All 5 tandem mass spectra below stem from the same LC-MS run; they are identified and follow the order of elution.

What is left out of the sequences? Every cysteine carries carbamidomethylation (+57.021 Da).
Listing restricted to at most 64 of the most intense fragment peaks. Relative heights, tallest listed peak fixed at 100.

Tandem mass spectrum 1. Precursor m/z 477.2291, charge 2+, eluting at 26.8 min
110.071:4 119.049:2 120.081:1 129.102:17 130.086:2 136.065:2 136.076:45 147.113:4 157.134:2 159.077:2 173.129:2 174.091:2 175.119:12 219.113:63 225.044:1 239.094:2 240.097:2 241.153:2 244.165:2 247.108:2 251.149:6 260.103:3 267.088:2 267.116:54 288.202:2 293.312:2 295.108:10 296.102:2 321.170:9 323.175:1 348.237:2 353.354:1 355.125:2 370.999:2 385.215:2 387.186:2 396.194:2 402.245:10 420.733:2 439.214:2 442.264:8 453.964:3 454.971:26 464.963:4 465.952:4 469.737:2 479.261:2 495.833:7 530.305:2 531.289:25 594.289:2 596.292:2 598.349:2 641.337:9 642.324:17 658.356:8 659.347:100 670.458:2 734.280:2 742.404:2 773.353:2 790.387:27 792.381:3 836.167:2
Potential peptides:
1) YMQQ[Deamidated]NIR, probable, 95%
Modifications: deamidation on Q4
Monoisotopic mass: 952.4437 Da
Order taken from the database: none
Annotation:
175.119 → y1
288.202 → y2
402.245 → y3
531.289 → y4
659.347 → y5
790.387 → y6
295.108 → b2
385.215 → y3-NH3
642.324 → y5-NH3
773.353 → y6-NH3
387.186 → y6-NH3 2+
267.116 → a2
136.076 → immonium Y

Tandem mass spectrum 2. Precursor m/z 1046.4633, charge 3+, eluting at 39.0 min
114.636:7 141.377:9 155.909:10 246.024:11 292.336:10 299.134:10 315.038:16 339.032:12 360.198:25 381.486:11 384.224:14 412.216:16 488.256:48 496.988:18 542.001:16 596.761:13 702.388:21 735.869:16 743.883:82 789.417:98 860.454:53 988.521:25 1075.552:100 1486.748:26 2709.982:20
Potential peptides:
1) SGEDESQEDVLM[Oxidation]DEAPSNLSQASTLQANR, probable, 90%
Modifications: oxidation on M12
Monoisotopic mass: 3136.3739 Da
Order taken from the database: S1-A15, P16-L19, T24-L25, A27-R29
Annotation:
360.198 → y3
488.256 → y4
702.388 → y6
789.417 → y7
860.454 → y8
988.521 → y9
1075.552 → y10
1486.748 → y14
743.883 → y14 2+
299.134 → internal-PSN
412.216 → internal-PSNL

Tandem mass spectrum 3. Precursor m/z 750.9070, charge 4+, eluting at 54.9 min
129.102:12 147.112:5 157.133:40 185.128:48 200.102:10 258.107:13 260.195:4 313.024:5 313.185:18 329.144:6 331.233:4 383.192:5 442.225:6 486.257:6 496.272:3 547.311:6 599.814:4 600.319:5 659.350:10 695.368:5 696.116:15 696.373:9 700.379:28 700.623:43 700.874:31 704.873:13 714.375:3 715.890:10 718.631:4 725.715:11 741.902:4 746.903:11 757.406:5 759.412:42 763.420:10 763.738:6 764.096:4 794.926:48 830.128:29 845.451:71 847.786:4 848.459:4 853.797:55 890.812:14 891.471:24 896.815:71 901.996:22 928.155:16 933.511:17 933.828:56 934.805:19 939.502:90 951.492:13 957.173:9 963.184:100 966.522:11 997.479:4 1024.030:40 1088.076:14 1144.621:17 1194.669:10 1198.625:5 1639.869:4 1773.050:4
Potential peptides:
1) IAQEATVLKDELTASLEEVRKESEALK, secure, 99%
Modifications: none
Monoisotopic mass: 2999.6027 Da
Order taken from the database: T6-V7, E17-E22
Annotation:
147.112 → y1
260.195 → y2
331.233 → y3
547.311 → y5
659.350 → y11 2+
715.890 → y12 2+
759.412 → y13 2+
794.926 → y14 2+
845.451 → y15 2+
901.996 → y16 2+
966.522 → y17 2+
1024.030 → y18 2+
1088.076 → y19 2+
725.715 → y19 3+
1144.621 → y20 2+
763.420 → y20 3+
830.128 → y22 3+
853.797 → y23 3+
896.815 → y24 3+
939.502 → y25 3+
704.873 → y25 4+
963.184 → y26 3+
185.128 → b2
313.185 → b3
442.225 → b4
1198.625 → b11
599.814 → b11 2+
847.786 → b23 3+
890.812 → b24 3+
129.102 → y1-H2O
695.368 → b7-H2O
157.133 → a2
200.102 → internal-AQ
258.107 → internal-QE
329.144 → internal-AQE
486.257 → internal-LKDE
600.319 → b11 2+ M+1

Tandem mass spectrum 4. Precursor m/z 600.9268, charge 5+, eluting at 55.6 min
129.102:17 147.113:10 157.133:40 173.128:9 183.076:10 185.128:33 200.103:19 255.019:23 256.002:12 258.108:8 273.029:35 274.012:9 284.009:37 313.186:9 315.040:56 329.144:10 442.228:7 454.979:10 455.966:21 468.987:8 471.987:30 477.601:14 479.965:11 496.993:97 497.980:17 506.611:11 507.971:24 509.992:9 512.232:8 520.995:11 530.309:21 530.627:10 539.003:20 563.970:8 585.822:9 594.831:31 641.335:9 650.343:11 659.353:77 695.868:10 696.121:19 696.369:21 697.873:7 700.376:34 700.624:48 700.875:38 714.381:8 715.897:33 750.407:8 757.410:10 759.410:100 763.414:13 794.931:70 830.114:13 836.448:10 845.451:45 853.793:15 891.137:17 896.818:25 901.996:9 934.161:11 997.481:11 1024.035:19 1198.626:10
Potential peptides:
1) IAQEATVLKDELTASLEEVRKESEALK, secure, 99%
Modifications: none
Monoisotopic mass: 2999.6027 Da
Order taken from the database: I1-A2, T6-V7, L8-K9, D10-E11, V19-L26
Annotation:
147.113 → y1
530.309 → y9 2+
594.831 → y10 2+
659.353 → y11 2+
715.897 → y12 2+
477.601 → y12 3+
759.410 → y13 2+
506.611 → y13 3+
794.931 → y14 2+
845.451 → y15 2+
563.970 → y15 3+
901.996 → y16 2+
1024.035 → y18 2+
763.414 → y20 3+
830.114 → y22 3+
853.793 → y23 3+
896.818 → y24 3+
185.128 → b2
313.186 → b3
442.228 → b4
1198.626 → b11
129.102 → y1-H2O
585.822 → y10-H2O 2+
650.343 → y11-H2O 2+
750.407 → y13-H2O 2+
836.448 → y15-H2O 2+
697.873 → b13-H2O 2+
157.133 → a2
200.103 → internal-AQ
258.108 → internal-QE
329.144 → internal-AQE

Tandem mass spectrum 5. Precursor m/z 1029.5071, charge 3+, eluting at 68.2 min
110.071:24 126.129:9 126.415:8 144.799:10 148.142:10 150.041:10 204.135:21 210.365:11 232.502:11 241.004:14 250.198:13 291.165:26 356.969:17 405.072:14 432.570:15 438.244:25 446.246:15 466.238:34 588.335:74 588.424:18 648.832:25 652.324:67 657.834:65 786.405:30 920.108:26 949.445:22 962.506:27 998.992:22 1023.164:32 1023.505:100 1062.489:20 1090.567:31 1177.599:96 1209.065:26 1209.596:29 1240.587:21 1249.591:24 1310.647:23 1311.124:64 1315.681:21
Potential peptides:
1) AAVSHWQQQSYLDSGIHSGATTTAPSLSGK isolated at M+1, probable, 90%
Modifications: none
Monoisotopic mass: 3084.4901 Da
Order taken from the database: A1-H5, Q7-D13, S14-I16, G19-A20, T21-A24, P25-L27, G29-K30
Annotation:
204.135 → y2
291.165 → y3
588.335 → y6
962.506 → y10
1090.567 → y12
1177.599 → y13
657.834 → y14 2+
786.405 → y17 2+
1310.647 → y25 2+
466.238 → b5
652.324 → b6
1062.489 → b20 2+
1249.591 → b24 2+
648.832 → y14-H2O 2+
1209.065 → y24-NH3 2+
1240.587 → b24-H2O 2+
438.244 → a5
1023.164 → precursor-H2O 3+
1023.505 → precursor-NH3 3+
110.071 → immonium H

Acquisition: The sample material stems from Homo sapiens. Digested with trypsin. MS/MS fragmentation: HCD.